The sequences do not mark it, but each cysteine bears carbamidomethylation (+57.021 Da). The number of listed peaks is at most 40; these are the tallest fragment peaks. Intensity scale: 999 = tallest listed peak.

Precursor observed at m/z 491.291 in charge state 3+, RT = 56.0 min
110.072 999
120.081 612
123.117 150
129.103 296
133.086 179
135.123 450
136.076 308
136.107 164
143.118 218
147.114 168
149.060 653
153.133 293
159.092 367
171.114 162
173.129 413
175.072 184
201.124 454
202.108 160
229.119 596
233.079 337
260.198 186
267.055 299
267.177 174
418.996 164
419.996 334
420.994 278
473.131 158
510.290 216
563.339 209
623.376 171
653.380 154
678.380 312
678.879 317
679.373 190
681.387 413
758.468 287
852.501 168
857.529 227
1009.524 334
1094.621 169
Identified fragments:
* 153.133 = y1 +K(+6.02)
* 267.177 = y2 +N
* 758.468 = y7
* 857.529 = y8 +V
* 201.124 = b2 +LS
* 135.123 = y1-H2O
* 136.107 = y1-NH3
* 173.129 = a2
* 110.072 = Imm-H
Plausible peptides:
#1 LSSLDVVHAALVNK(+6.02): 0.80

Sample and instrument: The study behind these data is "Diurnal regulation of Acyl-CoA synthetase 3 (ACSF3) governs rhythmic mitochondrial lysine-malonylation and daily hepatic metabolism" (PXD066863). The origin of the sample is Mus musculus. Sample conditions: material: liver; genotype: Acsf3 knockdown (sh-Acsf3); time: 21 hour; extract: anti-malonyl-lysine antibody enrichment; spike-in: heavy SILAC liver reference mix. The proteins had been digested by trypsin. The measurements used Orbitrap Exploris 480 as the mass spectrometer and HCD for fragmentation.